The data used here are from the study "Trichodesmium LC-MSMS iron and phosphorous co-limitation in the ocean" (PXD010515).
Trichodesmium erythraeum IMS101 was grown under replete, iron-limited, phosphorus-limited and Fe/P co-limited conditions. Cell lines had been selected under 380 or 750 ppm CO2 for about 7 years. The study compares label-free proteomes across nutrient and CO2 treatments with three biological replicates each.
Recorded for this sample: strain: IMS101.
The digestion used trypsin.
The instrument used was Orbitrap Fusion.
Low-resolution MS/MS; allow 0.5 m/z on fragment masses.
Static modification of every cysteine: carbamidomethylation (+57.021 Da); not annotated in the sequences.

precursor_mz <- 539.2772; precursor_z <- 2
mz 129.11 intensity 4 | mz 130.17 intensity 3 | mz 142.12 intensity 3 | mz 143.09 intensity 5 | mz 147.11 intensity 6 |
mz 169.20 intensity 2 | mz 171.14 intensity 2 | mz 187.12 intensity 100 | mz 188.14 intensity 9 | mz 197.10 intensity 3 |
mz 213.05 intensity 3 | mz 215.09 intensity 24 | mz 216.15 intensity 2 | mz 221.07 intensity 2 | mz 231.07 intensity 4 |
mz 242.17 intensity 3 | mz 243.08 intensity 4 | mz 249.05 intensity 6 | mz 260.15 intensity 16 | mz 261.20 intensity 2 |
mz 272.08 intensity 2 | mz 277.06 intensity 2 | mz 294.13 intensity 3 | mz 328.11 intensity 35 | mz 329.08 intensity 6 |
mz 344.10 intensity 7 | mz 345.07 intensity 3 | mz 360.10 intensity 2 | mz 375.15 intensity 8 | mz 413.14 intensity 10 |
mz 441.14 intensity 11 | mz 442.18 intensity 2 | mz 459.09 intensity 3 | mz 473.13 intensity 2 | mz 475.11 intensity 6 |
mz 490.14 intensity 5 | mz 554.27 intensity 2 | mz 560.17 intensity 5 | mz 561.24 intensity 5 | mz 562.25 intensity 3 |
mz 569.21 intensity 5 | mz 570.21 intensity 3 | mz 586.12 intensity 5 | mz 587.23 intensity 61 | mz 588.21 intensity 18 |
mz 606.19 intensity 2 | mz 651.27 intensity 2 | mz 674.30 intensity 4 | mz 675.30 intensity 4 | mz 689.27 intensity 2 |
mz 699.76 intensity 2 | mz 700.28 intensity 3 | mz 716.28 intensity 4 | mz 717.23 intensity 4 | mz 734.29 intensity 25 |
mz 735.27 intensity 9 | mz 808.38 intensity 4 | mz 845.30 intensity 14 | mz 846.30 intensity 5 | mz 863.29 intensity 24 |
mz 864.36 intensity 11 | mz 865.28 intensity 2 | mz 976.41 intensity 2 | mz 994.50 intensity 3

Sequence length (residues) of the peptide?
Residue count: 9.

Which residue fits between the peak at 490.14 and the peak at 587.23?
Taking the difference yields 97.09, in agreement with proline (P), residue mass 97.05.

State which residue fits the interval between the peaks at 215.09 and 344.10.
gap=129.01; residue=glutamate (E); residue mass=129.04

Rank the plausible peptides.
TLEFPDDLK
Confidence: secure

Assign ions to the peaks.
147.11 → y1 +K
260.15 → y2 +L
375.15 → y3 +D
490.14 → y4 +D
587.23 → y5 +P
294.13 → y5^2
734.29 → y6 +F
863.29 → y7 +E
976.41 → y8 +L
215.09 → b2 +TL
344.10 → b3 +E
129.11 → y1-18
242.17 → y2-18
243.08 → y2-17
569.21 → y5-18
716.28 → y6-18
717.23 → y6-17
845.30 → y7-18
197.10 → b2-18
187.12 → a2
675.30 → a6
735.27 → y6 iso1
864.36 → y7 iso1